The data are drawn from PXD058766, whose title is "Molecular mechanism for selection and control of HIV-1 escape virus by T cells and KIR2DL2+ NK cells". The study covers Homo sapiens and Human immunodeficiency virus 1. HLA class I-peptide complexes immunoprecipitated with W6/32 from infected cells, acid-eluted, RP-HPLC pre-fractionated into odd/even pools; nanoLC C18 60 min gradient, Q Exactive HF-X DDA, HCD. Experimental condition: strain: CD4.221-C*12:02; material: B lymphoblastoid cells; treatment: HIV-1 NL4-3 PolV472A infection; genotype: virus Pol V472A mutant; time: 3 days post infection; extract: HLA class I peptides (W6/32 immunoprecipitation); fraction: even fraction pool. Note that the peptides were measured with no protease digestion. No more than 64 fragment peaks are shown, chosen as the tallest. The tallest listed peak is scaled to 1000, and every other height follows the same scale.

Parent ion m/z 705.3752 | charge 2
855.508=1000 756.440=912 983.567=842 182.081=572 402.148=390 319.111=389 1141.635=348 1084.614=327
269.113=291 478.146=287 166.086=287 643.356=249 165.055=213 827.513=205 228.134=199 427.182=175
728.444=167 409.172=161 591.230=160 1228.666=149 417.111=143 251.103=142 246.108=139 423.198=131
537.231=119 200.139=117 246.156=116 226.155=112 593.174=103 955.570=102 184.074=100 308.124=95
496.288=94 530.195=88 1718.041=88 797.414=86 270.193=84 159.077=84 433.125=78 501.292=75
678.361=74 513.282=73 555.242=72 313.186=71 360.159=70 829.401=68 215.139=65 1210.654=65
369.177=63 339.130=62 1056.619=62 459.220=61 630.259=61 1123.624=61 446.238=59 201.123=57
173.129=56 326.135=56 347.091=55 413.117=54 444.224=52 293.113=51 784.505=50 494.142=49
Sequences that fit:
* RLPEFIVQTGSY 0.99
Mods: none
Molecular formula: C65H100N16O19
Precursor error: +0.6 ppm
Matched intensity: 63%
Species: Homo sapiens
Neutral mass: 1408.736 Da
Stretches of unproven order: R1-L2, P3-E4
Identified fragments: 855.508 = b7 | 756.440 = b6 | 983.567 = b8 | 182.081 = y1 | 1141.635 = b10 | 1084.614 = b9 | 269.113 = y2 | 643.356 = b5 | 827.513 = a7 | 228.134 = internal VQ | 427.182 = y4 | 728.444 = a6 | 409.172 = y4-18 | 1228.666 = b11 | 251.103 = y2-18 | 246.108 = internal TGS | 537.231 = y5-18 | 200.139 = internal VQ-28 | 955.570 = a8 | 308.124 = y3-18 | 496.288 = b4 | 270.193 = b2 | 159.077 = internal TG | 555.242 = y5 | 1210.654 = b11-18 | 1056.619 = a9 | 1123.624 = b10-18 | 326.135 = y3